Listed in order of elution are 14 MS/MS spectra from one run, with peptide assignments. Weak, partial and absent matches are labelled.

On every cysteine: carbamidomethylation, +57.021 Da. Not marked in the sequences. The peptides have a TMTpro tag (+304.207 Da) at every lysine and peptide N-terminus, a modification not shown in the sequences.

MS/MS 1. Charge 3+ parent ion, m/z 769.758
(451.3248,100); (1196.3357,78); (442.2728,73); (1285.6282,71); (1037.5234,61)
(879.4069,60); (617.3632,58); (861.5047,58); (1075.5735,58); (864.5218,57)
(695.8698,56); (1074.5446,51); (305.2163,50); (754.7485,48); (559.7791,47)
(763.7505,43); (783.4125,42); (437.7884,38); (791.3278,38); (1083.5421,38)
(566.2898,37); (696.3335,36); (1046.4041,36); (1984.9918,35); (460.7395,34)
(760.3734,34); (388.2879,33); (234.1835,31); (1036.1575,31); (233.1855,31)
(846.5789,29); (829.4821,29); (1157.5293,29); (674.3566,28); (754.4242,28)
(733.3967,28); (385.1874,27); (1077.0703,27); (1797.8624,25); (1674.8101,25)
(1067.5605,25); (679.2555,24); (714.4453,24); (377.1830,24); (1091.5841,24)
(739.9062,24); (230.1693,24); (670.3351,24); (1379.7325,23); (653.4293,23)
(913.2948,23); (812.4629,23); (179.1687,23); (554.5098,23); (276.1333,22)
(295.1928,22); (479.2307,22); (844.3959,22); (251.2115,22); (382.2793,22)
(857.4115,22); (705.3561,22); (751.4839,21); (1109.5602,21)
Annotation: y1 +K = 451.32 | y4 +SYQ = 829.48 | y8 = 1285.63 | b1 +H = 442.27 | b2(2+) +K = 437.79 | b5(2+) +FPD = 617.36 | y4-NH3 = 812.46 | a2 = 846.58 | prec-NH3(3+) = 763.75 | cleaved tag = 305.22
Interpretation: HKFPDEDSYQK via the M+1 peak - 0.99
Neutral mass: 2306.252 Da (M+1 peak)

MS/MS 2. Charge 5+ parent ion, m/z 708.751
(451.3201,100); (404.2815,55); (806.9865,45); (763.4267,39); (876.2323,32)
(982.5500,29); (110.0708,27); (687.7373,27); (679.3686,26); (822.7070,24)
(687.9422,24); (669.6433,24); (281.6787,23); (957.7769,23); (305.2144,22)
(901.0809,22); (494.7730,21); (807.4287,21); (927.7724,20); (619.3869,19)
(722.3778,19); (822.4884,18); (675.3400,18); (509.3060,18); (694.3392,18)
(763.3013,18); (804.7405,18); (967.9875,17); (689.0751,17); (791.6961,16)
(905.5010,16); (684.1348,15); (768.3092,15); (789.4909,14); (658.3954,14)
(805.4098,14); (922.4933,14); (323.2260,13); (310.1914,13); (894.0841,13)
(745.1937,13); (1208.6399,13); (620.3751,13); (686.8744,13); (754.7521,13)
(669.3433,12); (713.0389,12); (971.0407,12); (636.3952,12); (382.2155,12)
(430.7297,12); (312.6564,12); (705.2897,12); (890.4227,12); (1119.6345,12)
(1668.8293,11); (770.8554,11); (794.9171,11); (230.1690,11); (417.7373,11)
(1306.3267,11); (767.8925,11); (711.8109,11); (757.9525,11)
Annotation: y1 +K = 451.32 | y3 +GQ = 636.40 | b1 +V = 404.28 | b4 +PFD = 763.43 | b6 +AA = 905.50 | b8 +TL = 1119.63 | b10(2+) +HT = 679.37 | y2-NH3(2+) = 281.68 | y3-NH3(2+) = 310.19 | imm H = 110.07 | cleaved tag = 305.21
Interpretation: VPFDAATLHTSTAMAAQ(+0.98)HGMDDDGRGQK via the M+2 peak - 0.60; VPFDAATLHTSTAMAAQHGMDDDGRGQK via the M+3 peak - 0.15; VPFDAATLHTSTAMAAQHGMDDDGRGQ(+0.98)K via the M+2 peak - 0.10
The extra dalton could be deamidation or an isotope peak.
Neutral mass: 3538.719 Da (M+2 peak)

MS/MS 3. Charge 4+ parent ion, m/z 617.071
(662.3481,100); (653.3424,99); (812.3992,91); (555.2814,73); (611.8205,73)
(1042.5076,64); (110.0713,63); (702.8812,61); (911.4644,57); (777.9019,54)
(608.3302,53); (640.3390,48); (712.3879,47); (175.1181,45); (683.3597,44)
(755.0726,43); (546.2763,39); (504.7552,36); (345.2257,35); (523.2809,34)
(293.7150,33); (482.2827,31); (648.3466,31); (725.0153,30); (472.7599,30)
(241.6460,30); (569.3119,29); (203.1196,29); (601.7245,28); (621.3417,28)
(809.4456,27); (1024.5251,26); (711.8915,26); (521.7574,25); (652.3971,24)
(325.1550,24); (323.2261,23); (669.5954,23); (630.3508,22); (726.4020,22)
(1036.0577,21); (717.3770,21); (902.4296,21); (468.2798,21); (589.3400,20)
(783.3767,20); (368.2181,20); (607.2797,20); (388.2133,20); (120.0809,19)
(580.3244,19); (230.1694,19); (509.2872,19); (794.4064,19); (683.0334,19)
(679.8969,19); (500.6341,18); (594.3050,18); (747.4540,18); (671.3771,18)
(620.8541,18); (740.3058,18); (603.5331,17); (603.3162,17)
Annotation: y1 +R = 175.12 | y3 +GL = 345.23 | y4 +H = 482.28 | y4(2+) = 241.65 | y5 +S = 569.31 | y6 +N = 683.36 | y7 +E = 812.40 | y8 +V = 911.46 | y9 +M = 1042.51 | y9(2+) = 521.76 | b6(2+) = 504.76 | b7(2+) +T = 555.28 | b8(2+) +I = 611.82 | b9(2+) +T = 662.35 | b10(2+) +V = 711.89 | b4-NH3(2+) = 388.21 | b7-H2O(2+) = 546.28 | b8-NH3(2+) = 603.32 | b9-H2O(2+) = 653.34 | b10-H2O(2+) = 702.88 | imm H = 110.07 | b10(2+) iso1 = 712.39
Interpretation: M(+15.99)RPSTDTITVMVENSHGLR via the M+1 peak - 0.95; MRP(+15.99)STDTITVMVENSHGLR via the M+1 peak - 0.05
The doubt is over which residue is modified.
Neutral mass: 2464.255 Da (M+1 peak)

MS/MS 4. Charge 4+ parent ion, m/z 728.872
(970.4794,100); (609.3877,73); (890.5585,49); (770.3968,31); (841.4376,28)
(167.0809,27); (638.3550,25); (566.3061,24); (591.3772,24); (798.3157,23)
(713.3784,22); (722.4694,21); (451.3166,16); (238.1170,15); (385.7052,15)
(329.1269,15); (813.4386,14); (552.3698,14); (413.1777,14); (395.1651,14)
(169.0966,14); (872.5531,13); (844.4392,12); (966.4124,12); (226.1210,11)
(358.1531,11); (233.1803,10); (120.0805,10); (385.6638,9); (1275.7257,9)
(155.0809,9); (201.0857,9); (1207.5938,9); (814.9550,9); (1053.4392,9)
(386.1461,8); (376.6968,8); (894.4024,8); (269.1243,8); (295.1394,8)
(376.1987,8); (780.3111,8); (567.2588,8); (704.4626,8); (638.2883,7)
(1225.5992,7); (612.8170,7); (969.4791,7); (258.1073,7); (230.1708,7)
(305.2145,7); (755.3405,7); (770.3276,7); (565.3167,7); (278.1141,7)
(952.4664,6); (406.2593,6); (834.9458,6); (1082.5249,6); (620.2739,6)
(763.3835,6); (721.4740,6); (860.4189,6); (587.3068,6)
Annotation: y1 +K = 451.32 | y2 +T = 552.37 | y3 +G = 609.39 | y4 +L = 722.47 | y6 +PA = 890.56 | y10(2+) = 638.36 | y16(2+) = 844.44 | b3 +SSS = 566.31 | b4 +F = 713.38 | b5 +G = 770.40 | b6 +A = 841.44 | b7 +E = 970.48 | b10 +PSA = 1225.60 | y3-H2O = 591.38 | y4-H2O = 704.46 | y6-H2O = 872.55 | b7-H2O = 952.47 | b10-H2O = 1207.59 | a6 = 813.44 | internal PG = 155.08 | internal AP = 169.10 | internal AE = 201.09 | internal GAE = 258.11 | internal PGGG = 269.12 | internal ACP = 329.13 | internal PGAC = 386.15 | internal PGGGGS = 413.18 | imm F = 120.08 | cleaved tag = 305.21
Interpretation: SSSFGAEPSAPGGGGSPGACPALGTK - 0.90
Neutral mass: 2911.459 Da | Peptide ends: one end was not made by the enzyme

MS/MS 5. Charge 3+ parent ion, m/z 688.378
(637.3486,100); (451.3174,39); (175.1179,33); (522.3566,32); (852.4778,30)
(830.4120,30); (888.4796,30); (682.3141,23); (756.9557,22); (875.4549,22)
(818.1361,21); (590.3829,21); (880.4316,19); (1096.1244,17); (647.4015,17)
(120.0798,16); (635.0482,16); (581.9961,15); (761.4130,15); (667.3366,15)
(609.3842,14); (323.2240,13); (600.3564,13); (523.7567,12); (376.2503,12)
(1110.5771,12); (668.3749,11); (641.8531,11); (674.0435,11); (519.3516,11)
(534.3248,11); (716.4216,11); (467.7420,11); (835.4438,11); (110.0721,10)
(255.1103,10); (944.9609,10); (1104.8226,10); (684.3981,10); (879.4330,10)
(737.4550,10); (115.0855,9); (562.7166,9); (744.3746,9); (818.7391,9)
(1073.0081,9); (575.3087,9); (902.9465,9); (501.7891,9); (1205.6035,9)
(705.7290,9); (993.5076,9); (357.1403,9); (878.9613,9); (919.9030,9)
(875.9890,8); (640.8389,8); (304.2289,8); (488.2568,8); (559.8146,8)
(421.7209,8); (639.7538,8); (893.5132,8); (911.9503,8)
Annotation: y1 +K = 451.32 | y2 +A = 522.36 | y3 +S = 609.38 | b2 +LT = 519.35 | b3 +A = 590.38 | b4 +F = 737.46 | b5 +D = 852.48 | imm F = 120.08
Interpretation: LTAFDRTN(+0.98)TESAK - 0.90
Neutral mass: 2062.112 Da

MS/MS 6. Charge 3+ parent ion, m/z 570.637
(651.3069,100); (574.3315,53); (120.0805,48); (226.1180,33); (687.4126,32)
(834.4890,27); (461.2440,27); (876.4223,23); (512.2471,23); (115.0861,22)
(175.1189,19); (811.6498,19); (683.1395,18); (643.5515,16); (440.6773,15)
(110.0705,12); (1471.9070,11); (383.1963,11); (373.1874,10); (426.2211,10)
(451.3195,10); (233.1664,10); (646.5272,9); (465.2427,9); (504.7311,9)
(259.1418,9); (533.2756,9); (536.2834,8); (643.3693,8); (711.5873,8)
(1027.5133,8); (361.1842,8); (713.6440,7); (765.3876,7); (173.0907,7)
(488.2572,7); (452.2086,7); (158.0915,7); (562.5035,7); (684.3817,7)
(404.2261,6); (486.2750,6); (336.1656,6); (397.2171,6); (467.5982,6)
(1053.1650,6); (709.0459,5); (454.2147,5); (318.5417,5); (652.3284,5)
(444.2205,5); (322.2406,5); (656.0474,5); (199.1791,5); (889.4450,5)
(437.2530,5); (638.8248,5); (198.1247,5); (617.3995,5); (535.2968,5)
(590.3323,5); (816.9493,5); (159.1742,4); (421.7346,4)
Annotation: y1 +R = 175.12 | y4 +GAT = 404.23 | y5 +G = 461.24 | y6 +I = 574.33 | y7 +I = 687.41 | y8 +F = 834.49 | b1 +C = 465.24 | b2 +A = 536.28 | b3 +D = 651.31 | b5 +PQ = 876.42 | y1-NH3 = 158.09 | y2-NH3 = 259.14 | y5-NH3 = 444.22 | a1 = 437.25 | internal AT = 173.09 | internal PQ-CO = 198.12 | internal PQ = 226.12 | internal PQF = 373.19 | internal PQFI = 486.28 | imm F = 120.08
Interpretation: CADPQFIIGGATR - 0.99
Neutral mass: 1708.889 Da | Peptide ends: one end was not made by the enzyme

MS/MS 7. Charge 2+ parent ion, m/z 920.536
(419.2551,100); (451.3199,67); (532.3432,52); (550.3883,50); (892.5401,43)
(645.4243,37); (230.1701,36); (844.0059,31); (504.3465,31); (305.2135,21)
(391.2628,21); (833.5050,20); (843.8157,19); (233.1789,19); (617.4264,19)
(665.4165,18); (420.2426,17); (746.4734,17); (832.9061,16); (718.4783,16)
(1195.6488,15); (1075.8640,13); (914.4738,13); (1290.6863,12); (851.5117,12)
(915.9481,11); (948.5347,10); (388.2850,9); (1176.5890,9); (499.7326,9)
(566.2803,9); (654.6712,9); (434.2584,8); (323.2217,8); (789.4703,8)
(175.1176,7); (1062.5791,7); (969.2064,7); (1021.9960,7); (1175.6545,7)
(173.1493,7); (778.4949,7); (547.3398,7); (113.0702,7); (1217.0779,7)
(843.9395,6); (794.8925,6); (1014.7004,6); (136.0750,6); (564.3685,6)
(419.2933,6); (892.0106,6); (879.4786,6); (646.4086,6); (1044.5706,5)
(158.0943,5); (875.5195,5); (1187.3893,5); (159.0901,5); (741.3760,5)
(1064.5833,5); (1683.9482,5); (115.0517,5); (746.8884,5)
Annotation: y1 +K = 451.32 | y2 +V = 550.39 | y3 +D = 665.42 | y4 +I = 778.49 | y5 +N = 892.54 | y8 +TSN(+0.98) = 1195.65 | b1 +N = 419.26 | b2 +I = 532.34 | b3 +L = 645.42 | b4 +T = 746.47 | b5 +S = 833.51 | b6 +N(+0.98) = 948.53 | b7 +N = 1062.58 | b8 +I = 1175.65 | b9 +D = 1290.69 | y5-NH3 = 875.52 | b7-H2O = 1044.57 | a1 = 391.26 | a2 = 504.35 | a3 = 617.43 | a4 = 718.48 | cleaved tag = 305.21
Interpretation: NILTSN(+0.98)NIDVK - 0.99
Neutral mass: 1839.057 Da

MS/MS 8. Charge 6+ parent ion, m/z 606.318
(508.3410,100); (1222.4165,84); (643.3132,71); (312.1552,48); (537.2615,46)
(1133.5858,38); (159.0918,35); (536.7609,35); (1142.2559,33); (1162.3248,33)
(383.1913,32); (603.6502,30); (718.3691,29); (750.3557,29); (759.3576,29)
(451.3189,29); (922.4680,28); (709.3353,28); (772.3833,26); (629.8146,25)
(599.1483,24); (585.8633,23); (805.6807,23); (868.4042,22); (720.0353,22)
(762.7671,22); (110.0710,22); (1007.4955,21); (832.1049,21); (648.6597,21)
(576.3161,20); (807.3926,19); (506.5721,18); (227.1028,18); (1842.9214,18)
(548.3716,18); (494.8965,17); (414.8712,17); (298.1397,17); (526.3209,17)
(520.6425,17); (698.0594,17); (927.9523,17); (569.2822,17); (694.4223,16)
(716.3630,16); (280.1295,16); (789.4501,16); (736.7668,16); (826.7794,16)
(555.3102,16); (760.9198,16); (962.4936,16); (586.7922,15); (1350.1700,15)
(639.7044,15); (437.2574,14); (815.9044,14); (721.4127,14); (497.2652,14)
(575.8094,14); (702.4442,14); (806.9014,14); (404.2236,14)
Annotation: y1 +K = 451.32 | y2 +G = 508.34 | y3 +W = 694.42 | y7(2+) = 575.81 | y11(2+) = 760.92 | b5 = 772.38 | b7(2+) +HY = 536.76 | b9(2+) +VN = 643.31 | b11(2+) +MT = 759.36 | b11(3+) = 506.57 | b12(2+) +L = 815.90 | y7-NH3 = 1133.59 | b11-H2O(2+) = 750.36 | b12-H2O(2+) = 806.90 | b12-NH3(2+) = 807.39 | internal APE-H2O = 280.13 | internal APE = 298.14 | internal PVD = 312.16 | internal PVDA = 383.19 | imm H = 110.07 | imm W = 159.09 | b7(2+) iso1 = 537.26 | y7(2+) iso1 = 576.32
Interpretation: ESGGHHYVNMTLPVDAVISVAPEETWGK via the M+1 peak - 0.90
Neutral mass: 3631.864 Da (M+1 peak)

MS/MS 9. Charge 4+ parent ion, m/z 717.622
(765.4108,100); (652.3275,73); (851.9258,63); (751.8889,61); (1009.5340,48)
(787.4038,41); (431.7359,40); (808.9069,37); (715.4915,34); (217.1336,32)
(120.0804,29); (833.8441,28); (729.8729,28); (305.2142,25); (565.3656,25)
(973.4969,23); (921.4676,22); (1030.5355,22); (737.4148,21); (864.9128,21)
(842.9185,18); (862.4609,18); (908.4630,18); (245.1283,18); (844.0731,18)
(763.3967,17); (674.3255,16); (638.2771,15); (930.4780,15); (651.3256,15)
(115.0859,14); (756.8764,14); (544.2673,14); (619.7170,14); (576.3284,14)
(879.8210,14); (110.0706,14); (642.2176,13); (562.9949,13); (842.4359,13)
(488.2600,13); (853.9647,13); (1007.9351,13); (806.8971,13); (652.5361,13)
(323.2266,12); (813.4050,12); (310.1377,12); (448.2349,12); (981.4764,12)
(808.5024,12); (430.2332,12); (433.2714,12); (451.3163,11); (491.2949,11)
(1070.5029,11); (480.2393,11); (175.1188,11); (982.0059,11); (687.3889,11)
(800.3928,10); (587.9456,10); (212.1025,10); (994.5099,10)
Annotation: y1 +R = 175.12 | y3 +LC = 448.23 | y5 +PE = 674.33 | y7(2+) +ER = 480.24 | y9(2+) +AG = 544.27 | y12(2+) +TLR(+0.98) = 729.87 | y14(2+) +AS = 808.91 | b3 +TMD = 652.33 | b4 +L = 765.41 | b5 +P = 862.46 | b6 +F = 1009.53 | y6-NH3 = 813.41 | y9-NH3 = 1070.50 | y14-NH3(2+) = 800.39 | y15-NH3(2+) = 864.91 | y16-NH3(2+) = 921.47 | y17-H2O(2+) = 994.51 | a4 = 737.41 | imm F = 120.08 | cleaved tag = 305.21
Interpretation: TMDLPFLEASTLR(+0.98)AGERPELCR - 0.80
Neutral mass: 2866.459 Da

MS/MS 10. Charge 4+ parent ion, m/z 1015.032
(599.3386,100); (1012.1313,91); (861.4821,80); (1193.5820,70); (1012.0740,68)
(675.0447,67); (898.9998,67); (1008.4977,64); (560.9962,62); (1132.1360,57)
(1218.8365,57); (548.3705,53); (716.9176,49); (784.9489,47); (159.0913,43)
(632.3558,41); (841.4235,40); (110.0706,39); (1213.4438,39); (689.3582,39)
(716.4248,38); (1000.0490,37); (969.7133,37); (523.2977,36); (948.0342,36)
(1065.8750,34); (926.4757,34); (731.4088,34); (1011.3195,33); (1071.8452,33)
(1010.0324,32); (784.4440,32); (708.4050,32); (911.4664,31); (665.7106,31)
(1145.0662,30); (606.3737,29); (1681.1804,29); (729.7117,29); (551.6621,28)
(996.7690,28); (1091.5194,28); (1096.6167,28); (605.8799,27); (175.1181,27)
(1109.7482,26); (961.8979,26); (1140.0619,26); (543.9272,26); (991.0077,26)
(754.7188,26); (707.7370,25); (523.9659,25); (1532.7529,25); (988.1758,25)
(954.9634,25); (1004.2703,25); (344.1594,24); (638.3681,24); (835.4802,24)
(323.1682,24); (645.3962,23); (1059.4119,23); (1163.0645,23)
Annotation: y1 +R = 175.12 | y7 = 861.48 | b5(2+) = 605.88 | b8(2+) +YGH = 784.44 | b8(3+) = 523.30 | b9(3+) +L = 561.00 | b10(3+) +D = 599.34 | b11(2+) +V = 948.03 | b11(3+) = 632.36 | b12(2+) +Q = 1012.07 | b12(3+) = 675.04 | b17(3+) = 835.48 | prec-NH3(4+) = 1010.03 | imm H = 110.07 | imm W = 159.09 | b8(2+) iso1 = 784.95
Interpretation: KTVCIYGHLDVQPAALEDGWDSEPFTLVER via the M+3 peak - 0.30
Neutral mass: 4056.099 Da (M+3 peak)

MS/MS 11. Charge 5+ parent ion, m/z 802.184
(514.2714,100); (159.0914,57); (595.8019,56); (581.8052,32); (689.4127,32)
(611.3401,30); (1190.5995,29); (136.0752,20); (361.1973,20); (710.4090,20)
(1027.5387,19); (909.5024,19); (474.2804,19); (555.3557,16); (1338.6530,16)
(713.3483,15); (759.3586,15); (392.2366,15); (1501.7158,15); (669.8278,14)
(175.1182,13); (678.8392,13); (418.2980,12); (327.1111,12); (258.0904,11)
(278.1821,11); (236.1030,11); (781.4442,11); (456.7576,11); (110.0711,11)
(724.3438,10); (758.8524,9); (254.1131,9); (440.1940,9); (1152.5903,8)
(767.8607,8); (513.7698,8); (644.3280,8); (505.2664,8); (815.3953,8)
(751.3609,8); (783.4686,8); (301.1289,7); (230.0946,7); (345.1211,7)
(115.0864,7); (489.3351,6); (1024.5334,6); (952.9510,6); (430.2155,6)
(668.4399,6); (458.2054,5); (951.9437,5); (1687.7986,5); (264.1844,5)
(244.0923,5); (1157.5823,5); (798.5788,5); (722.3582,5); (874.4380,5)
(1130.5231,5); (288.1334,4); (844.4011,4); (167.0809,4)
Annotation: y1 +R = 175.12 | y2 +W = 361.20 | y3 +L = 474.28 | y4 +H = 611.34 | y5 +V = 710.41 | y6 +A = 781.44 | y7 +Q = 909.50 | y8 +D = 1024.53 | y9 +Q = 1152.59 | y11 +GE = 1338.65 | y11(2+) = 669.83 | y12 +Y = 1501.72 | y12(2+) = 751.36 | y13 +W = 1687.80 | y13(2+) = 844.40 | y15(2+) +NT = 951.94 | y18(2+) +GNW = 1130.52 | b1 +L = 418.30 | b2 +H = 555.36 | b2(2+) = 278.18 | b3 +L = 668.44 | b4 +D = 783.47 | b4(2+) = 392.24 | b5(2+) +E = 456.76 | b6 +D = 1027.54 | b6(2+) = 514.27 | b7 +Y = 1190.60 | b7(2+) = 595.80 | b8(2+) +P = 644.33 | b9(2+) +C = 724.34 | b10(2+) +S = 767.86 | b6-H2O(2+) = 505.27 | b10-H2O(2+) = 758.85 | b11-H2O(2+) = 815.40 | prec-NH3(5+) = 798.58 | internal PC-CO = 230.09 | internal QD = 244.09 | internal PC = 258.09 | internal TW = 288.13 | internal NW = 301.13 | internal PCS-H2O = 327.11 | internal PCS = 345.12 | internal PCSL = 458.21 | imm H = 110.07 | imm Y = 136.08 | imm W = 159.09 | b10-H2O(2+) iso1 = 759.36
Interpretation: LHLDEDYPCSLVGNWNTWYGEQDQAVHLWR via the M+1 peak - 0.99
Neutral mass: 4005.884 Da (M+1 peak)

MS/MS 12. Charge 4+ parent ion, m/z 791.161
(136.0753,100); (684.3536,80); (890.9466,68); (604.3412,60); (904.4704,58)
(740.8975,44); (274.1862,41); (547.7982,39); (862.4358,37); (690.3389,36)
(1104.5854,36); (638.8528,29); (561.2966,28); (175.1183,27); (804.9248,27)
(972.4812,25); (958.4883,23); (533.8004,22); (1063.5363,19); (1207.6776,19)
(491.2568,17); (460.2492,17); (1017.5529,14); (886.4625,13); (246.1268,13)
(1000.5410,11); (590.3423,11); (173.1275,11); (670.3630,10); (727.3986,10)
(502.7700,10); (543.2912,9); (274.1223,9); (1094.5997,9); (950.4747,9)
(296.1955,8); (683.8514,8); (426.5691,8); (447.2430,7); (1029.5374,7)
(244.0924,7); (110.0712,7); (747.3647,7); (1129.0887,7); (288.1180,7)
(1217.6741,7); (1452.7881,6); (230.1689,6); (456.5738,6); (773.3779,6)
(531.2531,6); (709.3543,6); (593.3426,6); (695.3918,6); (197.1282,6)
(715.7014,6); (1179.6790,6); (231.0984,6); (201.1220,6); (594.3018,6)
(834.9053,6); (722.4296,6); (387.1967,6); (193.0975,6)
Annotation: y1 +R = 175.12 | y2 +V = 274.19 | y4 +GE = 460.25 | y5 +T = 561.30 | y6 +E = 690.34 | y8 +LT = 904.47 | y9 +L = 1017.55 | y10 +S = 1104.59 | y11 +L = 1217.67 | b5(2+) = 491.26 | b6(2+) +L = 547.80 | b7 +I = 1207.68 | b7(2+) = 604.34 | b8(2+) +C = 684.35 | b9(2+) +I = 740.90 | b10(2+) +Q = 804.92 | b11(2+) +D = 862.44 | b12(2+) +G = 890.95 | b13(2+) +Y = 972.48 | b16(2+) +LSL = 1129.09 | y5-H2O = 543.29 | y7-H2O = 773.38 | y8-H2O = 886.46 | b15-H2O(2+) = 1063.54 | a7 = 1179.68 | internal LS-CO = 173.13 | internal LS = 201.12 | internal TE = 231.10 | internal QD = 244.09 | internal IC-CO = 246.13 | internal IC = 274.12 | internal ETG = 288.12 | imm Y = 136.08
Interpretation: RNDYQLICIQDGYLSLLTETGEVR via the M+1 peak - 0.99
Neutral mass: 3160.615 Da (M+1 peak)

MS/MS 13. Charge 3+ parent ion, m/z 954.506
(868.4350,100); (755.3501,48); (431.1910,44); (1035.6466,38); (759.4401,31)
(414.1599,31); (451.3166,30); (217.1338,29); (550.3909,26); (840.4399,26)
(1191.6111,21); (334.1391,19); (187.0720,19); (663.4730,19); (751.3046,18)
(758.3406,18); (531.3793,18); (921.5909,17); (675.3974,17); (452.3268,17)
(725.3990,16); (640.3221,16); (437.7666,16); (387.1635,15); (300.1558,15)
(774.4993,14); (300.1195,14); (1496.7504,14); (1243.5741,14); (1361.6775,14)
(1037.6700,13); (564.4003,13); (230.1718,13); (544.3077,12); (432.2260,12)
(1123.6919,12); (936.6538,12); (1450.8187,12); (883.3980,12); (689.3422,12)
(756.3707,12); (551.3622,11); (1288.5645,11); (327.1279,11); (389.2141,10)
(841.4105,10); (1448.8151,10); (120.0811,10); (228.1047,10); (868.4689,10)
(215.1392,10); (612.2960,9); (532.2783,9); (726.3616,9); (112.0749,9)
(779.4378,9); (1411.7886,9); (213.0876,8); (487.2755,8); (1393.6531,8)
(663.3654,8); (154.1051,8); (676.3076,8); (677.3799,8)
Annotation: y1 +K = 451.32 | y2 +V = 550.39 | y3 +I = 663.47 | y6 +PFQ = 1035.65 | y10 = 1448.82 | b3 +DYG = 640.32 | b4 +D = 755.35 | b5 +L = 868.44 | y4-NH3 = 774.50 | y5-NH3 = 921.59 | a5 = 840.44 | internal DSP = 300.12 | internal ADI = 300.16 | internal PND = 327.13 | internal FAD = 334.14 | internal FQI = 389.21 | internal PNDS = 414.16 | internal PFAD = 431.19 | imm F = 120.08
Interpretation: DYGDLPFADIPNDSPFQIVK via the M+2 peak - 0.85; DYGDLPFADIPN(+0.98)DSPFQIVK via the M+1 peak - 0.05
The extra dalton could be deamidation or an isotope peak.
Neutral mass: 2860.496 Da (M+2 peak)

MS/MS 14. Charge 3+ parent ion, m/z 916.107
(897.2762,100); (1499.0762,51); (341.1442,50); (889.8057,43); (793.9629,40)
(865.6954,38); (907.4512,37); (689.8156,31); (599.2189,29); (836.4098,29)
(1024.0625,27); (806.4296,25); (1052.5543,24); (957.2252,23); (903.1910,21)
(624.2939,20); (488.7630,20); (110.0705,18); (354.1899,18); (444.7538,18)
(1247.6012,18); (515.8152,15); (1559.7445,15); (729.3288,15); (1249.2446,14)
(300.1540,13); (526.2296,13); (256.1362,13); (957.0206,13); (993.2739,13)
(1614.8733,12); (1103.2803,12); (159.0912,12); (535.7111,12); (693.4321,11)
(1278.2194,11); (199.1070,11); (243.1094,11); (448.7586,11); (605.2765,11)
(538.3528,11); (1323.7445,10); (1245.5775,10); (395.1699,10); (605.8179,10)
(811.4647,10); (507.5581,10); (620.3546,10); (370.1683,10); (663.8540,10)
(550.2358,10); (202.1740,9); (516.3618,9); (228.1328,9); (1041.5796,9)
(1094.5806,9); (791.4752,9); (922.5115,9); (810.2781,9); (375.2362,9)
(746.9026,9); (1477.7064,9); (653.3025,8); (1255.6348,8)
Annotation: y2 +SH = 243.11 | y6 = 729.33 | b4 = 836.41 | b5 +A = 907.45 | b8 +PEN = 1247.60 | b10 +MV = 1477.71 | y5-NH3 = 599.22 | imm H = 110.07
Interpretation: ICEEAPENMVQLLGELMNQSH - 0.70
Neutral mass: 2745.299 Da

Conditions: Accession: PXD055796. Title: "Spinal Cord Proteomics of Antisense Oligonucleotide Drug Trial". Sample organism: Homo sapiens. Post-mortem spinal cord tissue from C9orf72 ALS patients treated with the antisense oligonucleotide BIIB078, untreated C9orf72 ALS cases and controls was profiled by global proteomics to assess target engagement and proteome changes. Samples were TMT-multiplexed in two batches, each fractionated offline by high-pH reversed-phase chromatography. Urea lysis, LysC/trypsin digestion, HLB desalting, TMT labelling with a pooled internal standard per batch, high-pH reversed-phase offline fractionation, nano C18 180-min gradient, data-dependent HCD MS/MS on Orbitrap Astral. Experimental condition: run type: fraction series; material: spinal cord tissue; extract: high-pH reversed-phase peptide fraction; fraction: 86. Proteins were digested with trypsin. Mass spectrometer: Orbitrap Astral. Fragmentation method: HCD.